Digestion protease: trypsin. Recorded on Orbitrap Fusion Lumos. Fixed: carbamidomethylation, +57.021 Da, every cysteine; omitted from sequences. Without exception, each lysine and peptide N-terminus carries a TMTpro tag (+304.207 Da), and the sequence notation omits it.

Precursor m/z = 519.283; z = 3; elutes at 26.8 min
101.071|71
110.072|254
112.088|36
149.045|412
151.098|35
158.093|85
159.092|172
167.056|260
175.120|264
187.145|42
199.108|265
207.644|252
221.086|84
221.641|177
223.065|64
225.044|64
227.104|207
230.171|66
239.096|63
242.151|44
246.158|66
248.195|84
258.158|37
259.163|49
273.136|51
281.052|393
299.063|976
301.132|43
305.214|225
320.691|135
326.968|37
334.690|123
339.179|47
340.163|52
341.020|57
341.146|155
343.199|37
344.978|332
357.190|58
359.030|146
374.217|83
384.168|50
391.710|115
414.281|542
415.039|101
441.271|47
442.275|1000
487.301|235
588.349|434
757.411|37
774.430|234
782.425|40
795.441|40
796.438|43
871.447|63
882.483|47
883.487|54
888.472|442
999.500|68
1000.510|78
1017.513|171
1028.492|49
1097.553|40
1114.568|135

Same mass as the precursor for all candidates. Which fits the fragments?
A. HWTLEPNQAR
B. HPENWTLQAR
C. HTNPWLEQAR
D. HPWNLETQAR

HPENWTLQAR, candidate B. Matches among the b and y ions: 6 for A, 13 for B, 6 for C and 7 for D.

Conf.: secure, 99%
Fragment annotation: b1 = 442.275 | a1 = 414.281 | y7 = 888.472 | y5 = 588.349 | PE-CO internal = 199.108 | y1 = 175.120 | imm H = 110.072 | y4 = 487.301 | y6 = 774.430 | cleaved tag = 305.214 | PE internal = 227.104 | b1++ = 221.641 | imm W = 159.092 | y8 = 1017.513 | PEN internal = 341.146 | y9 = 1114.568 | b3++ = 334.690 | b4++ = 391.710 | y1-NH3 = 158.093 | y3 = 374.217 | y8-H2O M+1 = 1000.510 | imm Q = 101.071 | y8-H2O = 999.500 | y2 = 246.158 | y7-NH3 = 871.447 | y3-NH3 = 357.190 | NW-CO internal = 273.136 | LQ internal = 242.151 | NW internal = 301.132 | y9-NH3 = 1097.553 | y6-NH3 = 757.411 | TLQ internal = 343.199 | imm R-NH3 = 112.088